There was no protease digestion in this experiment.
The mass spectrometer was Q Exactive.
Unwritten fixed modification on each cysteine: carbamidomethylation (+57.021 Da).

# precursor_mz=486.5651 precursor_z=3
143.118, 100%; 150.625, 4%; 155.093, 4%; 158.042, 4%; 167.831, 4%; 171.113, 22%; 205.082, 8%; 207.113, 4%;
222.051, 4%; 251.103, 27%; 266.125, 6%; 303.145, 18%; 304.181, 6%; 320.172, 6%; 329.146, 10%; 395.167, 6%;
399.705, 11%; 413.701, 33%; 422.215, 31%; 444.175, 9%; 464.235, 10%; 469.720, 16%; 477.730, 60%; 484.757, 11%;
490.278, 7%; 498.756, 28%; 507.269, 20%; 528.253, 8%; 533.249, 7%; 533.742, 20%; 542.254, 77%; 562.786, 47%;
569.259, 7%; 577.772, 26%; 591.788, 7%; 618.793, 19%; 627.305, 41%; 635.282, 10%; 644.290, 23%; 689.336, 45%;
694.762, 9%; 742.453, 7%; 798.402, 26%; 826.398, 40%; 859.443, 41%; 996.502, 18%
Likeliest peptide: AVYRAPSNHQEAD
Conf.: near certain, 99%
PTMs: none; Formula: C61H92N20O22; Calculated monoisotopic mass: 1456.6695 Da; Share of listed intensity explained: 41%; Bonds covered: 6 of 12; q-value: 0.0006; Species: Mus musculus; Neutral mass: 1456.673 Da; Order taken from the database: A1-V2, Y3-R4, A5-N8, A12-D13
Peak assignments:
- a(2), 143.118
- b(10)++, 562.786
- b(11)++, 627.305
- b(8), 859.443
- b(9)++, 498.756
- y(11)++, 644.290
- b(2), 171.113
- b(11)-NH3++, 618.793
- b(9), 996.502
- int QEA, 329.146
- y(11)-H2O++, 635.282
- y(4)-H2O, 444.175
- y(2), 205.082
- b(4), 490.278
- int HQE, 395.167